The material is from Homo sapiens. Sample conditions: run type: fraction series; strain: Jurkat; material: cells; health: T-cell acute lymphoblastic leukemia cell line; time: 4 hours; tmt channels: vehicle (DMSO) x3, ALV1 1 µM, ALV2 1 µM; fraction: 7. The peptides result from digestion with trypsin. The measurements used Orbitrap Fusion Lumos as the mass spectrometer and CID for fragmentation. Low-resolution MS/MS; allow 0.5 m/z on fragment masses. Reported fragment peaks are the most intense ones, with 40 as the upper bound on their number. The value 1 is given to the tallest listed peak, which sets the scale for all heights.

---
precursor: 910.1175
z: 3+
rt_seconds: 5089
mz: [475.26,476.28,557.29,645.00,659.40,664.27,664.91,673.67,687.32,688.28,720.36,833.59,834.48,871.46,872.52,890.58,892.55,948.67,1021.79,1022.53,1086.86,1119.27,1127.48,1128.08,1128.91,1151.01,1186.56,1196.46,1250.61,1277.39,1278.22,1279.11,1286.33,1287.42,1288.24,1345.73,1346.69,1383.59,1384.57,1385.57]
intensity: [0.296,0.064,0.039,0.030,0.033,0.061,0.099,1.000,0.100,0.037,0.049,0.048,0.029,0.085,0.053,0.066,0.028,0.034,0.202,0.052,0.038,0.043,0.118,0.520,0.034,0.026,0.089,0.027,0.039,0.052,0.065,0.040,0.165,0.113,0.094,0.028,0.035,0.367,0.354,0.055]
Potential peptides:
#1 [TMT6plex]-QAQYLGMSC[Carbamidomethyl]DGPFK[TMT6plex]PDHYR	0.99
Modifications: a TMT 6/10/11-plex tag on the N-terminus, carbamidomethylation on C9 and a TMT 6/10/11-plex tag on K14 | Formula: C115[13C]8H184N30[15N]2O34S2 | Intensity explained: 64% | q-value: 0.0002 | Protein: Adenosylhomocysteinase (AHCY, P23526) | Taxon: Homo sapiens | Order not fixed by the main ion series: A2-Q3, M7-D10, P12-K14, P15-D16, H17-R19
Matched peaks: y3 (475.26), y5 (687.32), y8(2+) (645.00), y9 (1345.73), y9(2+) (673.67), y14(2+) (948.67), y16(2+) (1086.86), y18(2+) (1186.56), b3 (557.29), b4 (720.36), b5 (833.59), b6 (890.58), b10 (1383.59), b14(2+) (1021.79), b16(2+) (1127.48), b9-18 (1250.61), y3 M+1 (476.28), y5 M+1 (688.28), b5 M+1 (834.48), b10 M+1 (1384.57)